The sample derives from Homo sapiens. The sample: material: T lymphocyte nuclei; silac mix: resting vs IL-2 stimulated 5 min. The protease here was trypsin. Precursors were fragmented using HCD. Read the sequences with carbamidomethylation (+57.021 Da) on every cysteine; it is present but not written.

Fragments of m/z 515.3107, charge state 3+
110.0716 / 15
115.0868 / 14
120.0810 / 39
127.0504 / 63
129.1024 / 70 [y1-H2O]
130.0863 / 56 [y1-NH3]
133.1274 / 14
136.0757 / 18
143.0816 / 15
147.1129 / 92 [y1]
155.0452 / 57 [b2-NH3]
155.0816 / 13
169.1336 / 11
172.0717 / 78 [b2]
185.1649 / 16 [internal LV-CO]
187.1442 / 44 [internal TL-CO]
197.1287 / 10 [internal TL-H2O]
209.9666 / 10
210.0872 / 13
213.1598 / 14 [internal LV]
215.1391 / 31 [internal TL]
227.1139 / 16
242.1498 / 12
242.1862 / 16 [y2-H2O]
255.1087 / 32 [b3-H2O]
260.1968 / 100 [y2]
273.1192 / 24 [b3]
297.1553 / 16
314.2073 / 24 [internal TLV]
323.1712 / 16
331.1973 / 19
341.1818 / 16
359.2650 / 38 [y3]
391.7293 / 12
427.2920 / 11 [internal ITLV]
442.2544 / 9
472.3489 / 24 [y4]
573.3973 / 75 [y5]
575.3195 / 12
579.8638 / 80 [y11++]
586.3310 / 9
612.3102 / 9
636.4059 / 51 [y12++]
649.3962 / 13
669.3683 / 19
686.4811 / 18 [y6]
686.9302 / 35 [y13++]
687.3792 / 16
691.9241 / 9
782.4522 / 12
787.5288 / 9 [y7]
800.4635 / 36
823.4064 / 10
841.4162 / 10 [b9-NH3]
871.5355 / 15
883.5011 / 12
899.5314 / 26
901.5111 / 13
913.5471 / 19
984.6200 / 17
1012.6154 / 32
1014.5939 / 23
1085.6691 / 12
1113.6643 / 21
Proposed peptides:
- GNTLGRGTTITLVLK 99%
PTMs: none
Share of listed intensity explained: 60%
Cleavages seen: 10 of 14
Source protein: Endoplasmin (HSP90B1, P14625)
Protein positions: 238-252
Stretches of unproven order: G1-N2, G5-T8